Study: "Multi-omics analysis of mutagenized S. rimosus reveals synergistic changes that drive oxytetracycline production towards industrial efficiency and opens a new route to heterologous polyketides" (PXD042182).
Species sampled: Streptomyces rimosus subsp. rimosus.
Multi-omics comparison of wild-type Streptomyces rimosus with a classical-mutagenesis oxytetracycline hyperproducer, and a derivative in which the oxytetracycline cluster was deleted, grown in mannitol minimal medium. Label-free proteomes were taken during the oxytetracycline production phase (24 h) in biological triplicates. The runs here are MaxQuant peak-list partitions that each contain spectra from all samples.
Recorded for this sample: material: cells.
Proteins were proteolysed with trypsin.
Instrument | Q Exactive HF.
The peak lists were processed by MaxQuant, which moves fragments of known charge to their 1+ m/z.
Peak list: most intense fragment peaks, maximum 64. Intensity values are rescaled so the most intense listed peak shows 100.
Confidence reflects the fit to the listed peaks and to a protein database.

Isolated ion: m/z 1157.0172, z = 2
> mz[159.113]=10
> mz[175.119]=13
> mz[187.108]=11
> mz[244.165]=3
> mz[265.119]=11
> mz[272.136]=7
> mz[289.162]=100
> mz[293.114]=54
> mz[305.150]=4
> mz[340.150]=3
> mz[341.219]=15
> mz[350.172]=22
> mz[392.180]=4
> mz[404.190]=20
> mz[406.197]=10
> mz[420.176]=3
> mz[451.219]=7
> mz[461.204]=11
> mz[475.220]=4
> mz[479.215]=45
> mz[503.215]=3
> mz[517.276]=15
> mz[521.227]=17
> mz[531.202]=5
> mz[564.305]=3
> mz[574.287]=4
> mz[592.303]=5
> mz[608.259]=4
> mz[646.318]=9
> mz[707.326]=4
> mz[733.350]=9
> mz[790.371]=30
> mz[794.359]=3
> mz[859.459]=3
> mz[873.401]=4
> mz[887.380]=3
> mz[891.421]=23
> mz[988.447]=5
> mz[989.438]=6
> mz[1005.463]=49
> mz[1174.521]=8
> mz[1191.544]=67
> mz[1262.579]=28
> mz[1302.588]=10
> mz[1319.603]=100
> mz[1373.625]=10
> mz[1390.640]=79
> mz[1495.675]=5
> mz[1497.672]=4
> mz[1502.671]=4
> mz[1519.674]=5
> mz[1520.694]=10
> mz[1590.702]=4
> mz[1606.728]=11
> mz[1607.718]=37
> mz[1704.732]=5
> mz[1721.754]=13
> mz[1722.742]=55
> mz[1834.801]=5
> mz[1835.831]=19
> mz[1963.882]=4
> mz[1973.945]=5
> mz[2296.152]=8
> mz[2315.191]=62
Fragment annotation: y1 +R at 175.119 | y2 +N at 289.162 | y3 +N(deam) at 404.190 | y4 +L at 517.276 | y5 +E at 646.318 | y6 +S at 733.350 | y7 +G at 790.371 | y8 +T at 891.421 | y9 +N at 1005.463 | y10 +W at 1191.544 | y11 +A at 1262.579 | y12 +G at 1319.603 | y13 +A at 1390.640 | y14 +E at 1519.674 | y15 +S at 1606.728 | y16 +D at 1721.754 | y18 +EI at 1963.882 | b2 +SV at 187.108 | b3 +Y at 350.172 | b4 +E at 479.215 | b5 +I at 592.303 | b6 +D at 707.326 | b7 +S at 794.359 | y2-NH3 at 272.136 | y8-H2O at 873.401 | y10-NH3 at 1174.521 | b4-H2O at 461.204 | b5-H2O at 574.287 | a2 at 159.113 | a4 at 451.219 | a5 at 564.305 | int YE-CO at 265.119 | int YE at 293.114 | int VYE at 392.180 | int YEI at 406.197 | int YEID at 521.227
Candidate sequences:
  SVYEIDSEAGAWNTGSELN(deam)NR | 99%
PTMs: deamidation on N19
Calculated monoisotopic mass: 2312.0193 Da
Precursor error: +0.2 ppm
Intensity explained: 73%
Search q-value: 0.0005
Source protein: Glutamine synthetase (glnA3, A0ABY3Z7X3)
Protein positions: 147-167
Measured neutral mass: 2312.020 Da
Residues whose order the peaks leave open: S1-V2